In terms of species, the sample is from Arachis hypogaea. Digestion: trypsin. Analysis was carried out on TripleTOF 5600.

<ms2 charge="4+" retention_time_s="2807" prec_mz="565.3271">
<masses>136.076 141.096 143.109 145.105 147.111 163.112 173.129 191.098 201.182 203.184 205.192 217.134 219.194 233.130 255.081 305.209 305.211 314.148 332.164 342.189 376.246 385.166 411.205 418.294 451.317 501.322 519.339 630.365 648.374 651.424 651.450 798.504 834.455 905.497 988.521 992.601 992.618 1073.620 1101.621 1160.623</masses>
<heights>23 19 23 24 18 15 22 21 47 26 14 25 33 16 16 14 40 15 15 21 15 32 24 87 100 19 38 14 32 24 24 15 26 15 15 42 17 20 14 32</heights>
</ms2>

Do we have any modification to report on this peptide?
Yes, it bears an iTRAQ 8-plex tag on the N-terminus and an iTRAQ 8-plex tag on K15.

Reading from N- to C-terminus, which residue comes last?
Lysine (K).

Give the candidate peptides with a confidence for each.
[iTRAQ8plex]-ITEEGATLFPPFSLK[iTRAQ8plex] (99%)

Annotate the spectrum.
{"451.317": "y1", "651.424": "y3", "798.504": "y4", "992.601": "y6", "418.294": "b1", "519.339": "b2", "648.374": "b3", "834.455": "b5", "905.497": "b6", "501.322": "b2-18", "630.365": "b3-18", "988.521": "b7-18", "1101.621": "b8-18", "305.211": "whole tag"}

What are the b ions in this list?
b1, b2, b3, b5 and b6.

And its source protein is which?
Proteasome subunit beta (Ahy_A05g025710, A0A445D987), residues 203 to 217 (not unique: other genes encoding it, 2).